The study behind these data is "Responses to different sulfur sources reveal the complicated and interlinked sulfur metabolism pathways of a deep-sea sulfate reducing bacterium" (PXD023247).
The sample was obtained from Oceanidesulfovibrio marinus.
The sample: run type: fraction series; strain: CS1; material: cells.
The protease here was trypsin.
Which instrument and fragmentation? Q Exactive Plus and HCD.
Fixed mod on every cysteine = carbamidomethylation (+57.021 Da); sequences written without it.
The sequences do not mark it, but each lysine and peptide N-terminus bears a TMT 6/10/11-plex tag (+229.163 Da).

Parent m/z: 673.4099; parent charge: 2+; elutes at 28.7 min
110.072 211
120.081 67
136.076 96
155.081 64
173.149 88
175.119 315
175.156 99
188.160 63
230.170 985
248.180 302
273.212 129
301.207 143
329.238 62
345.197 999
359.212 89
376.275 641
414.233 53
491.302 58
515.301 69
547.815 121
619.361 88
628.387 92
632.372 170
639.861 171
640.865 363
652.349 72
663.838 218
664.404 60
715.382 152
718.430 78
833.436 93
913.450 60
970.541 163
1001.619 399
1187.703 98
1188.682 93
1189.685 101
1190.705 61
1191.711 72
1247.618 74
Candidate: N[Deamidated]GIIVQDK (high, 99%)
Intensity explained: 50%
Bonds covered: 6 of 7
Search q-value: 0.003
Observed mass: 1344.805 Da
Order taken from the database: G2-I3
Interpreted peaks: y1 376.275, y2 491.302, y3 619.361, y4 718.430, y7 1001.619, b1 345.197, b3 515.301, b4 628.387, b7 970.541, precursor-H2O^2 664.404, cleaved tag 230.170